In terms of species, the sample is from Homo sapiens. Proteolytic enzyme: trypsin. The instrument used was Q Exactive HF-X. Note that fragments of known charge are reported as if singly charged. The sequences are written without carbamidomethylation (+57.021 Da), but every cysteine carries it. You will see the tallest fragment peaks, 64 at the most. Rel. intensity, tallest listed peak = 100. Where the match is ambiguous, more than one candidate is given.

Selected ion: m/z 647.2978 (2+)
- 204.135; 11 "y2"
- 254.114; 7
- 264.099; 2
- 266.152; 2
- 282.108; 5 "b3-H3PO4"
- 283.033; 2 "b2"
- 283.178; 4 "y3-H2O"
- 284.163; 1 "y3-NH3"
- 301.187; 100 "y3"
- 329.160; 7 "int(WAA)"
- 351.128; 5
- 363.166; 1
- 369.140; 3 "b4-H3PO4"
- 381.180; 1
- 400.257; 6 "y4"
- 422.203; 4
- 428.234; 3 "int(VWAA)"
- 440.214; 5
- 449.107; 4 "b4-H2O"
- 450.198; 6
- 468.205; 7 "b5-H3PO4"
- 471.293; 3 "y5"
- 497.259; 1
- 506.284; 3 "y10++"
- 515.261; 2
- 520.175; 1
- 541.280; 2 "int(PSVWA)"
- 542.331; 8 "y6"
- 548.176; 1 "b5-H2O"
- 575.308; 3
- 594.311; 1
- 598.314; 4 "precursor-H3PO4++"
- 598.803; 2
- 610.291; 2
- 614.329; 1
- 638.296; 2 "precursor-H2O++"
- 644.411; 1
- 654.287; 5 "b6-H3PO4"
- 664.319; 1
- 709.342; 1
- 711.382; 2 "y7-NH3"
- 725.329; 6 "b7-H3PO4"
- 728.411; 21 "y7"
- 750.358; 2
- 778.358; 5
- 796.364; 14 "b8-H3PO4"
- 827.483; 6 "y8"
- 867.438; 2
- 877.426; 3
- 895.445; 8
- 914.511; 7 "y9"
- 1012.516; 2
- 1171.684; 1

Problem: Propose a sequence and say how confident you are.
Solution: {"DS[+79.9663]PSVWAAVPGK": "99%"}

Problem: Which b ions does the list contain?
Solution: b2.

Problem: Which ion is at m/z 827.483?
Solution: m/z 827.483 is due to y8, that is, the last 8 residues (VWAAVPGK), charge 1+.

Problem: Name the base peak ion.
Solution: The signal at m/z 301.187 corresponds to y3, namely the last 3 residues (PGK), charge 1+.